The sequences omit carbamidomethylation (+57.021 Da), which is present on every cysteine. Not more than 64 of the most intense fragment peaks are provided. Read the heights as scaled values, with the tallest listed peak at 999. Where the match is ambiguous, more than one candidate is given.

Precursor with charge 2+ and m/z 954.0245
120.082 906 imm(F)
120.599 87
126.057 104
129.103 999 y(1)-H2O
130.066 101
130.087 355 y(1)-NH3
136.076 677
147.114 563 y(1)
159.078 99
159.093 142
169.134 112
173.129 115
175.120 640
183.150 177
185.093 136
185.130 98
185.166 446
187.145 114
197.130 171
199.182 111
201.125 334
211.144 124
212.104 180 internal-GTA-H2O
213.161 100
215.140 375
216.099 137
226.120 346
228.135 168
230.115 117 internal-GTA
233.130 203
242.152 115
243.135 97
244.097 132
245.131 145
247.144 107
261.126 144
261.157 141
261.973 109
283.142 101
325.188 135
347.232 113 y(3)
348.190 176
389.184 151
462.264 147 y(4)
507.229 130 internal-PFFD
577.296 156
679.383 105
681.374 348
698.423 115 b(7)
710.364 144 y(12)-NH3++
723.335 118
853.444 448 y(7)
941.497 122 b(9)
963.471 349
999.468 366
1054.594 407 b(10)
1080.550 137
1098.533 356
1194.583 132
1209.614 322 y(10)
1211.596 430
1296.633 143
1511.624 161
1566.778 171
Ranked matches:
1. KLGTAQVQDLPFFDTVK [strong, 90%]
Elemental formula: C88H139N21O26
Intensity explained: 34%
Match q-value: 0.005
Precursor neutral mass: 1906.034 Da
Stretches of unproven order: K1-V7, Q8-D9, P11-F13, T15-V16

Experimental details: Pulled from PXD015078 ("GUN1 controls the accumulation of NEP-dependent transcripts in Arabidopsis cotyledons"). Taxon: Arabidopsis thaliana. Recorded for this sample: strain: Col-0; genotype: wild type; material: seedlings (cotyledons); treatment: none (no lincomycin); time: 6 days after sowing; extract: soluble protein fraction. Proteins were subjected to digestion with trypsin. What were the spectra measured on? Q Exactive.